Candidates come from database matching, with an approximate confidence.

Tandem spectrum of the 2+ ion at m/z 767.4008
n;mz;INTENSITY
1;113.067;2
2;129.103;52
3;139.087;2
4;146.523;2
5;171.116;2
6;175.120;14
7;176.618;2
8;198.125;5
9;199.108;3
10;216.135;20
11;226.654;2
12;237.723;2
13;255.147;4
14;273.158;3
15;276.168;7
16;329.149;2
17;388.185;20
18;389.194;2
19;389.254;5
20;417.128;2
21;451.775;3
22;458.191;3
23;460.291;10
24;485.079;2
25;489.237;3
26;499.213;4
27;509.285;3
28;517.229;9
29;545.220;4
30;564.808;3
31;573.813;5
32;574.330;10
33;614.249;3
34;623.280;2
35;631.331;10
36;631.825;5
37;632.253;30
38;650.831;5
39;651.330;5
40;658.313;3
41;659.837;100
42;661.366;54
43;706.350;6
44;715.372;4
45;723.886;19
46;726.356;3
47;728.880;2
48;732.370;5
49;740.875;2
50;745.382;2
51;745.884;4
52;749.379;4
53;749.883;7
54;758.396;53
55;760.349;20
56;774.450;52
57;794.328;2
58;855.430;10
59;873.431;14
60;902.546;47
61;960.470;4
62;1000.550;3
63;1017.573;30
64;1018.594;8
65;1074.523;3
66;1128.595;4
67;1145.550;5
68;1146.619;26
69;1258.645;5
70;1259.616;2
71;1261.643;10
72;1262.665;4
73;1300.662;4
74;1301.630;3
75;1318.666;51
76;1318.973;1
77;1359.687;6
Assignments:
ion	m/z
y1	175.120
b2-18	198.125
b2-17	199.108
b2	216.135
b3-18	255.147
b3	273.158
y2	276.168
b4	388.185
y3	389.254
int. GDED	417.128
y8^2	451.775
y4	460.291
b5-18	499.213
y9^2	509.285
b5	517.229
y10-18^2	564.808
y10^2	573.813
y5	574.330
b6-18	614.249
y11^2	631.331
b6	632.253
y12-18^2	650.831
y12-17^2	651.330
y12^2	659.837
y6	661.366
y13-17^2	715.372
y13^2	723.886
parent-18^2	758.396
b7	760.349
y7	774.450
b8-18	855.430
b8	873.431
y8	902.546
b9	960.470
y9-17	1000.550
y9	1017.573
b10	1074.523
y10-18	1128.595
b11	1145.550
y10	1146.619
b12	1258.645
y11	1261.643
y12-18	1300.662
y12-17	1301.630
y12	1318.666
b13	1359.687
Sequences that fit:
  SKGDEDKLSNALTR, 99%
Modified residues: none | Molecular formula: C62H108N20O25 | Calculated mass: 1532.7794 Da | Share of listed intensity explained: 83% | Protein: Elongation factor G (DEACI_2069, A0A8S0VWZ4) | Residues: 394-407 | Organism: Acididesulfobacillus acetoxydans

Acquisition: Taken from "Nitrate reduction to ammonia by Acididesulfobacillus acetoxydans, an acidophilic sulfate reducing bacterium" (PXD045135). The sample was sourced from Acididesulfobacillus acetoxydans. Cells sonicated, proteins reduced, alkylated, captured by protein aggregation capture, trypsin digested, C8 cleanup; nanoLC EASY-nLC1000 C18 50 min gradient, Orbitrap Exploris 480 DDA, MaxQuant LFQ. Sample conditions: strain: DSM 29876; material: cells; medium: anoxic basal medium with glycerol and yeast extract; time: mid-exponential phase; treatment: nitrate as electron acceptor (20 mM nitrate). Proteolysis was carried out with trypsin. The spectra come from Orbitrap Exploris 480, and fragmentation was by HCD.